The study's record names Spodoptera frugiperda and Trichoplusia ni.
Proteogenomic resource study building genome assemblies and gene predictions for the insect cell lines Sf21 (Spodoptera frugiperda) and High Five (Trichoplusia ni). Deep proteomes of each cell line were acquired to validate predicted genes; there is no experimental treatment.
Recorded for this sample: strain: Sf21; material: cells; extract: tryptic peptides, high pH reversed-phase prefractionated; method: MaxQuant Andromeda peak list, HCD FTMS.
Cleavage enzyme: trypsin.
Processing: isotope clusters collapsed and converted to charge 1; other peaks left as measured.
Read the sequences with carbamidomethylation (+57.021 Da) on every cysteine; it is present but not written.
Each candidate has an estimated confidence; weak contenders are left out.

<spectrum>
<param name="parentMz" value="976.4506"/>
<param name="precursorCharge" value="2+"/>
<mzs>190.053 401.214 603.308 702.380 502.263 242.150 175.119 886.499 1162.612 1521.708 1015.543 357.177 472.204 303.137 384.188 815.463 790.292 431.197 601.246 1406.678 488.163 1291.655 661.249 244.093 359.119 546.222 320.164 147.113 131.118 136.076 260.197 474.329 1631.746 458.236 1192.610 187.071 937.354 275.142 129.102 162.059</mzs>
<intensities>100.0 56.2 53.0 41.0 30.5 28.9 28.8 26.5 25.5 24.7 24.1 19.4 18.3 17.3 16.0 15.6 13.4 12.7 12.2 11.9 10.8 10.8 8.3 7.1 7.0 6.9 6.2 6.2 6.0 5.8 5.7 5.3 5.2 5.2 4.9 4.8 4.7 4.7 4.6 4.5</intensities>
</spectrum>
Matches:
1) (ac)-M(ox)IQDDEFEALVTTPER, high, 99%
Formula: C83H130N20O32S | Calculated mass: 1950.8881 Da | Mass error: -0.7 ppm | Cleavages seen: 14 of 15 | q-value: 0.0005 | Observed mass: 1950.887 Da | Residues the ladder does not order: P14-E15
Peak assignments: a(1) (162.059); y(1) (175.119); b(1) (190.053); int IQ (242.150); int QD (244.093); a(2) (275.142); b(2) (303.137); int IQD (357.177); int QDD (359.119); y(3)-NH3 (384.188); y(3) (401.214); b(3) (431.197); int IQDD (472.204); int QDDE (488.163); y(4) (502.263); b(4) (546.222); y(5) (603.308); b(5) (661.249); y(6) (702.380); b(6) (790.292); y(7) (815.463); y(8) (886.499); b(7) (937.354); y(9) (1015.543); y(10) (1162.612); y(11) (1291.655); y(12) (1406.678); y(13) (1521.708)